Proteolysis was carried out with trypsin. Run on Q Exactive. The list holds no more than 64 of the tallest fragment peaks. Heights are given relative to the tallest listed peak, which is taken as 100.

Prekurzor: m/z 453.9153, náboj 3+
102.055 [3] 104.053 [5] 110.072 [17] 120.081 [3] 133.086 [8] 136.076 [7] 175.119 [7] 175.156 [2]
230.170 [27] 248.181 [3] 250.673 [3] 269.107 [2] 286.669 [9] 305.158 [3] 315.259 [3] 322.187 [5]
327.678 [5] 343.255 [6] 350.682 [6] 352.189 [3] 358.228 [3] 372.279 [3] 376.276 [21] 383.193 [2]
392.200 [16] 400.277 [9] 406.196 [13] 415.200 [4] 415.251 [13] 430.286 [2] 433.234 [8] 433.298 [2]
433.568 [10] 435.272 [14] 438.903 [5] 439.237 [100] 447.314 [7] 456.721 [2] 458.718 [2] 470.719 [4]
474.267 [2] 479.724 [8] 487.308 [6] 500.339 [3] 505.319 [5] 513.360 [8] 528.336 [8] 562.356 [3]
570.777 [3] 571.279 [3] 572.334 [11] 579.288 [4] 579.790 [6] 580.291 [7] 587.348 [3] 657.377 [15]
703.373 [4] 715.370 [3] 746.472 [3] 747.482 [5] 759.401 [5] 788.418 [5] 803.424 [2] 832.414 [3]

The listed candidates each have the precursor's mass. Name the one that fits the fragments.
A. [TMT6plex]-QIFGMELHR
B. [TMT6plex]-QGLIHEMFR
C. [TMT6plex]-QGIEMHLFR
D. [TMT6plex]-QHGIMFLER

C fits best. The b and y ions that match come to 2 for A, 6 for B, 13 for C and 3 for D.

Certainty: near certain
Ion assignments:
mz,ion
230.170,whole tag
110.072,immonium H
657.377,b4
435.272,y3
415.251,b2
572.334,y4
286.669,y4(2+)
528.336,b3
175.119,y1
322.187,y2
104.053,immonium M
788.418,b5
703.373,y5
102.055,immonium E
358.228,b1
120.081,immonium F
352.189,y5(2+)
832.414,y6
500.339,a3
305.158,y2-17